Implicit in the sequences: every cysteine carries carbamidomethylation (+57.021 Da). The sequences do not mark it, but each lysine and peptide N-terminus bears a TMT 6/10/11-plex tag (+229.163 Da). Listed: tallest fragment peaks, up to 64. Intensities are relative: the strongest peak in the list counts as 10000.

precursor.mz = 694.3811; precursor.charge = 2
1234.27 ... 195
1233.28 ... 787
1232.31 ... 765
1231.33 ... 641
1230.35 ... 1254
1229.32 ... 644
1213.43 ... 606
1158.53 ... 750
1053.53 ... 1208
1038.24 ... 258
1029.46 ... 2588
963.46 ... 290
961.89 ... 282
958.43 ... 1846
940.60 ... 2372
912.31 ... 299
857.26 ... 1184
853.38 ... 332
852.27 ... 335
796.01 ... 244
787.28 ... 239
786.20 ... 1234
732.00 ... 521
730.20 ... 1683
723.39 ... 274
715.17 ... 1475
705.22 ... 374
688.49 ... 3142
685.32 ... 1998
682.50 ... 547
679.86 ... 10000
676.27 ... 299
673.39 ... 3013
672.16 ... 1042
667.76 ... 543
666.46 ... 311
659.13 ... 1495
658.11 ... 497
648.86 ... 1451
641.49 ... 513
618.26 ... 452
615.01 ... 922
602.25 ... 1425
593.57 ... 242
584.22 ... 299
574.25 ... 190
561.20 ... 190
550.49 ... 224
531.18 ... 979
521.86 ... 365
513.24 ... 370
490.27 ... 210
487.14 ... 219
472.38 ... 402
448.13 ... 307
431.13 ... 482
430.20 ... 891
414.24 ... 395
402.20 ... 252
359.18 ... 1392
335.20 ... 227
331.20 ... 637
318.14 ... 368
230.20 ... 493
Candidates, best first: {"EATAAGPIICR": "high"}
Mods: only the fixed ones
Precursor error: -1.1 ppm
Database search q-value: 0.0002
Species: Mus musculus
Neutral mass: 1386.748 Da
Stretches of unproven order: none
Peak annotations:
y2-NH3	318.14
a1	331.20
y2	335.20
b1	359.18
a2	402.20
b2	430.20
y3	448.13
b3-H2O	513.24
b3	531.18
y4	561.20
a4	574.25
b4-H2O	584.22
b4	602.25
b5	673.39
prec-H2O^2	685.32
y6	715.17
b6	730.20
y7	786.20
y7 M+1	787.28
y8	857.26
y9	958.43
y10	1029.46
b9	1053.53
b10	1213.43

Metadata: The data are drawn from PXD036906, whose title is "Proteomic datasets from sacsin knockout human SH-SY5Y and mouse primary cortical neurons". Sample origin: Mus musculus. Digestion protease: trypsin. Frag. method: CID. The fragment scans are low resolution (about ±0.5 m/z).